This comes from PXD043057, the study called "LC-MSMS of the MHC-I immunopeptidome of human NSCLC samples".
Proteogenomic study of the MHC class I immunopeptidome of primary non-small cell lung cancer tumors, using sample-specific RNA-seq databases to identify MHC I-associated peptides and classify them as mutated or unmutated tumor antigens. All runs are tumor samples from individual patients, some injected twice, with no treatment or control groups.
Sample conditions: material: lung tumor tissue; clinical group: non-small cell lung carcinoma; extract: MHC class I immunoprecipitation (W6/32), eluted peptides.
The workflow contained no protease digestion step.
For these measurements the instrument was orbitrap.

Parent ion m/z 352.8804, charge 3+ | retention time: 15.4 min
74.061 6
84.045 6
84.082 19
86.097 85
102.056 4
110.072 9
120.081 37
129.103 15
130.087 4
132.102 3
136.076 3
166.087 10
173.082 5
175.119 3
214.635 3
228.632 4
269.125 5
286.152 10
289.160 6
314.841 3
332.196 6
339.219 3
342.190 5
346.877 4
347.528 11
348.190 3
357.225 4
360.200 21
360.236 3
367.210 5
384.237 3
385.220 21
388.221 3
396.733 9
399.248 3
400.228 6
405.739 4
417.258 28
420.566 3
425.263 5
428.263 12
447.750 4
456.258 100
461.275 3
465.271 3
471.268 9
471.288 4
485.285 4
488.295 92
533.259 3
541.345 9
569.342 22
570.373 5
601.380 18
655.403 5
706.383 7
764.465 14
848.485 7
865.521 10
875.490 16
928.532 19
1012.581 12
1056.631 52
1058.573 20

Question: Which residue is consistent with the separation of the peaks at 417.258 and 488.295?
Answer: The residue matching the gap of 71.037 is alanine (A), residue mass 71.037.

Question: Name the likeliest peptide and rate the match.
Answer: ERVALANRK
Estimated probability: 99%
Alternatives: none

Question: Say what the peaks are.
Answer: y1(2+) = 74.061, y3 = 417.258, y4 = 488.295, y5 = 601.380, b2 = 286.152, b3 = 385.220, b4 = 456.258, b4(2+) = 228.632, b5 = 569.342, y1-H2O = 129.103, y1-NH3 = 130.087, y3-H2O = 399.248, y3-NH3 = 400.228, y4-NH3 = 471.268, b2-NH3 = 269.125, b3-H2O = 367.210, a1 = 102.056, a3 = 357.225, a4 = 428.263, a5 = 541.345, precursor-H2O(3+) = 346.877, precursor = 1056.631, int. ANR = 342.190, imm. E-H2O = 84.045, imm. K-NH3 = 84.082, imm. L/I = 86.097

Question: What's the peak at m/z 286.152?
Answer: Ion: b2. m/z: 286.152. Corresponds to the first 2 residues (ER), charge 1+.